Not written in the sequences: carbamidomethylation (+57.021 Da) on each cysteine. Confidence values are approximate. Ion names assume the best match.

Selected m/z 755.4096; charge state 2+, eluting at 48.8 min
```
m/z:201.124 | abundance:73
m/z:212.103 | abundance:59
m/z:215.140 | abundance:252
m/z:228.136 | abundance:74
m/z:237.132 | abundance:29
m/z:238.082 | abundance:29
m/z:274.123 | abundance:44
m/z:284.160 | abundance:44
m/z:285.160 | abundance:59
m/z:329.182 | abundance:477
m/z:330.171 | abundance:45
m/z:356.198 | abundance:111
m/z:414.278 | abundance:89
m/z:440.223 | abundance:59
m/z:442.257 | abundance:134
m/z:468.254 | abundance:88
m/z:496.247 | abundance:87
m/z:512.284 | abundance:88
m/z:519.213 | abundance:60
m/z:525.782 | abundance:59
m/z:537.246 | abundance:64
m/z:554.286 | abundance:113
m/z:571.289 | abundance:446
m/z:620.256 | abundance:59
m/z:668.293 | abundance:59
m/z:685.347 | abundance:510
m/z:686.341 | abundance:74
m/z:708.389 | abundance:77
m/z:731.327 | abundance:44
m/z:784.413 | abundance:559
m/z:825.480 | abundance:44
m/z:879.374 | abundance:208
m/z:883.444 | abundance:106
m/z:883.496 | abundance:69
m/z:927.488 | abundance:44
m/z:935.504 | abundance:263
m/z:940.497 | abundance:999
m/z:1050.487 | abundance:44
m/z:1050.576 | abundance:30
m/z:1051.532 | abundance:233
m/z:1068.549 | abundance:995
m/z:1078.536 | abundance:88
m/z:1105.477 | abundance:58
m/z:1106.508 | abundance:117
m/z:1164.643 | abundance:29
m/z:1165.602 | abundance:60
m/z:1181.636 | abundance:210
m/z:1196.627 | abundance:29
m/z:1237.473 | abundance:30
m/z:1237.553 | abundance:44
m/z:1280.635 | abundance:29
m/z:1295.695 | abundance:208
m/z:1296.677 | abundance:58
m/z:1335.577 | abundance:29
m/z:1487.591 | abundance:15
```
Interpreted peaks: y5 = 571.289 | y6 +N = 685.347 | y7 +V = 784.413 | y9 +GV = 940.497 | y10 +Q = 1068.549 | y11 +I = 1181.636 | y12 +N = 1295.695 | b2 +TI = 215.140 | b3 +N = 329.182 | b4 +I = 442.257 | b8 = 825.480 | y10-17 = 1051.532 | NP internal = 212.103 | IN internal = 228.136
Putative peptide: TINIQGVVNPNANR (very strong, 99%)
Mods: none
Calculated monoisotopic mass: 1508.8059 Da
Precursor mass error: -0.9 ppm
Intensity explained: 65%
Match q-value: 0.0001
Stretches of unproven order: T1-I2, G6-V7, P10-R14

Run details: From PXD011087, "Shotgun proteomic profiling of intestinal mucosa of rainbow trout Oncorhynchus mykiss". This one is from Oncorhynchus mykiss. Enzyme: trypsin. Instrument | TripleTOF 5600.